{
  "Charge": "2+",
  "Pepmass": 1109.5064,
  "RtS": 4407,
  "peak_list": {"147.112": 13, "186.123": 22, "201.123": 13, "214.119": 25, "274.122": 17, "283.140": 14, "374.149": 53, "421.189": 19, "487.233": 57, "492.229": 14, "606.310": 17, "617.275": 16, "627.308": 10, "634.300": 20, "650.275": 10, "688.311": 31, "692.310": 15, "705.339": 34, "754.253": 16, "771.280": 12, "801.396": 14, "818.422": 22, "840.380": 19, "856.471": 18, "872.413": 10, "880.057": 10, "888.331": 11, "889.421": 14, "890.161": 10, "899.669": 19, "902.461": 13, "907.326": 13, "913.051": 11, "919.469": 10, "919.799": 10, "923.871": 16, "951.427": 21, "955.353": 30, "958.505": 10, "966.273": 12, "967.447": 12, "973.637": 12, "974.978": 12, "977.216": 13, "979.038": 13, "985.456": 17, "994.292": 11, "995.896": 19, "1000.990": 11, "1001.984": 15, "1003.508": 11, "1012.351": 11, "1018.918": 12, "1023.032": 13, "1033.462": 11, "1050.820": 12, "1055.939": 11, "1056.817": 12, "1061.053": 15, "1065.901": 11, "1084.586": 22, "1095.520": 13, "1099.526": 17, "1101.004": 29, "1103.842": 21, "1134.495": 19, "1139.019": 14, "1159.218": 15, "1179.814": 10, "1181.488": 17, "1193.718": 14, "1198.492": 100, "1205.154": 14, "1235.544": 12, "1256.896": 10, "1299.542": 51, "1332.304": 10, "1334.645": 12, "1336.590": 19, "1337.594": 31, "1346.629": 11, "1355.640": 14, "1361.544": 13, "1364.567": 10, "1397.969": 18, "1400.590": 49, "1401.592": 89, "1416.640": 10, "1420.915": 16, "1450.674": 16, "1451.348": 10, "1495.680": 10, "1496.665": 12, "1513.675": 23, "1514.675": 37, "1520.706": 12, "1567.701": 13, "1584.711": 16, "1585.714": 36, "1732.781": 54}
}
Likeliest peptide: NVC[Carbamidomethyl]LFALTTPM[Oxidation]DFGTEEEK [secure]
PTMs: carbamidomethylation on C3 and oxidation on M11
Theoretical neutral mass: 2216.9970 Da
Explained intensity: 39%
Bonds covered: 10 of 18
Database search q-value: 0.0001
Source protein: Acetyl-CoA carboxylase ACC1 (ACC1, S8FE00)
Residues: 1416-1434
Residues whose order the peaks leave open: N1-V2, P10-F13, G14-E18
Identified fragments:
1198.49 y10
487.23 b4
374.15 b3
1299.54 y11
1400.59 y12
1514.68 y13+i
705.34 b6
688.31 b6-NH3
214.12 b2
1513.68 y13
818.42 b7
186.12 a2
634.30 b5
421.19 int(C[Carbamidomethyl]LF)
1134.50 y10-CH4SO
1336.59 y12-CH4SO
606.31 a5
617.28 b5-NH3
1584.71 y14
692.31 y6
492.23 int(C[Carbamidomethyl]LFA)
801.40 b7-NH3
147.11 y1
1235.54 y11-CH4SO
1520.71 y14-CH4SO
919.47 b8
650.28 y11²⁺

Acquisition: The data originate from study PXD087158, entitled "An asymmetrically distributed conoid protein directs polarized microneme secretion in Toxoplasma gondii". Material from Toxoplasma gondii ME49 was analysed. Recorded for this sample: extract: streptavidin enrichment of biotinylated proteins, in-gel tryptic digest. Enzymatic digestion was performed using trypsin.